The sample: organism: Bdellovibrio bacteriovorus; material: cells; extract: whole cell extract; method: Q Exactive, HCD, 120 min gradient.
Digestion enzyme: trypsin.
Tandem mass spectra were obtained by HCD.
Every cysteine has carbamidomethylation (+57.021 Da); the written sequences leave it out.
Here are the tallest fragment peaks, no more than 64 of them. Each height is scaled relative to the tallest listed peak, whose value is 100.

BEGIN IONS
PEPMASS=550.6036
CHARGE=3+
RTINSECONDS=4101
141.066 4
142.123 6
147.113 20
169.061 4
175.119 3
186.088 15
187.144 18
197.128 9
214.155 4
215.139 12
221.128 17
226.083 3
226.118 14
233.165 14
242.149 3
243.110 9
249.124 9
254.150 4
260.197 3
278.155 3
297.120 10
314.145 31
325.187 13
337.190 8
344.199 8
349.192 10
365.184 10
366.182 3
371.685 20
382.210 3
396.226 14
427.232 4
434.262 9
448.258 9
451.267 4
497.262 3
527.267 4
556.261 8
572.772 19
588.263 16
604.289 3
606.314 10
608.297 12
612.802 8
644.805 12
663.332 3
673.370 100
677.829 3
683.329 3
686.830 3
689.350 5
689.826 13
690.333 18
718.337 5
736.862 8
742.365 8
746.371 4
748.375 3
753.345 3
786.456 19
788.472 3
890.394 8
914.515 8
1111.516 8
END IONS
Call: ITFLGNNHM[Oxidation]GDSSLK, high, 99%
Precursor mass error: +0.6 ppm | Intensity explained: 24% | Cleavages seen: 8 of 14 | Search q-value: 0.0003 | Protein: Outer membrane protein assembly factor BamA (B9G79_11370, A0A1Z3N9I4) | Location: 206-220 | Taxon: Bdellovibrio bacteriovorus | Observed mass: 1648.789 Da | Residues the ladder does not order: I1-T2, G5-H8, G10-D11
What each peak is: 147.11 (y1), 187.14 (a2), 197.13 (b2-H2O), 215.14 (b2), 260.20 (y2), 344.20 (b3-H2O), 434.26 (y4), 556.26 (y11-CH4SO++), 588.26 (y11++), 606.31 (y6), 612.80 (y12-CH4SO++), 644.81 (y12++), 689.35 (y7-CH4SO), 718.34 (y13++), 753.35 (y7), 1111.52 (y11-CH4SO)